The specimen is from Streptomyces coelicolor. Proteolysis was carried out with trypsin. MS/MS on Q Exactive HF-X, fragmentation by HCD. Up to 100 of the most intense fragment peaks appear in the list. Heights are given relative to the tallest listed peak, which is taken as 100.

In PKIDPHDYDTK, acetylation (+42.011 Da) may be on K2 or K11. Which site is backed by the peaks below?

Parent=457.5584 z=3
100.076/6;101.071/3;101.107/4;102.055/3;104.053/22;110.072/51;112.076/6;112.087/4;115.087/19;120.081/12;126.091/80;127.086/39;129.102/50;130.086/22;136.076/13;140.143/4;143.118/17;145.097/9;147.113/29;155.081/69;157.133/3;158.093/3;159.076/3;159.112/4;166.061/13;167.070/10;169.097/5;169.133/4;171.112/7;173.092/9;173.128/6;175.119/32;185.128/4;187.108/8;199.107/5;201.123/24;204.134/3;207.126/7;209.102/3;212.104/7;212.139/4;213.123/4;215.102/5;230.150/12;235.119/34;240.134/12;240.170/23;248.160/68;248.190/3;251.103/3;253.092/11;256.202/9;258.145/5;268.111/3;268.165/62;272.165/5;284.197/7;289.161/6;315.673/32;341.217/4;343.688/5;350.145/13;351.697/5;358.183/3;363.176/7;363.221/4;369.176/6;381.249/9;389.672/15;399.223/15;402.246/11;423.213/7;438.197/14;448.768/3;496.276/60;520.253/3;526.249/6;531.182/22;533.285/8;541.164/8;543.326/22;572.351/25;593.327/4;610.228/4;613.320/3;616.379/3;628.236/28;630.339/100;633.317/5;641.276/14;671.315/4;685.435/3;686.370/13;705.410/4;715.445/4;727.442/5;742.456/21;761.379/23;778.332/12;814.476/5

The assignment to K2 agrees with y2 at 248.160, b2 at 268.165 and b4 at 496.276, while the assignment to K11 does not. The position is K2, as in PK(ac)IDPHDYDTK.

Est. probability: 0.99
Assigned peaks:
y1 147.113
y2 248.160
y4 526.249
y5 641.276
y6 778.332
y6^2 389.672
y7^2 438.197
b2 268.165
b3 381.249
b4 496.276
b5 593.327
b7^2 423.213
y1-H2O 129.102
y1-NH3 130.086
y2-H2O 230.150
y3-H2O^2 173.092
a2 240.170
int. DPH 350.145
int. K(ac)ID 399.223
int. HDYD 531.182
int. PHDYD 628.236
imm K 101.107
imm H 110.072
imm K(ac)-NH3 126.091
imm Y 136.076
imm K(ac) 143.118